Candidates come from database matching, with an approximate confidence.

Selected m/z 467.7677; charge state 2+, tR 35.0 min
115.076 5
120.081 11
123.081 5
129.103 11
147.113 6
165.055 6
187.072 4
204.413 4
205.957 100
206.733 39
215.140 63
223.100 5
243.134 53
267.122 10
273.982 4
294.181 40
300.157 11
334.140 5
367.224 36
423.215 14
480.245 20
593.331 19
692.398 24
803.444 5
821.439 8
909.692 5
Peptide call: LEVLGEFK (0.99)
PTMs: none; Chemical formula: C44H71N9O13; Mass error: +4.0 ppm; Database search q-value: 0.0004; Protein: Rubrerythrin (PFDSM3638_06005, A0A5C0XQ89); Species: Pyrococcus furiosus; Neutral mass: 933.521 Da
Interpreted peaks:
215.140	a2
243.134	b2
294.181	y2
692.398	y6
480.245	y4
593.331	y5
129.103	y1-H2O
300.157	int(LGE)
120.081	F immonium
821.439	y7
147.113	y1
334.140	int(GEF)
187.072	int(GE)

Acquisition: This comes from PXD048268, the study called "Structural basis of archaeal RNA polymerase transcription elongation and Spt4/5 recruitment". Sample organism: Pyrococcus furiosus. Sample details: strain: HisOnly; material: His-tag affinity eluate from cell lysate; genotype: plasmid expressing 6xHis-tag only; treatment: pulldown bait: His-tag only (control); time: 12 hours growth; medium: half-strength SME with yeast extract, peptone, pyruvate; setting: 95 °C, anaerobic. The proteins had been digested by trypsin. MS instrument: Q Exactive HF.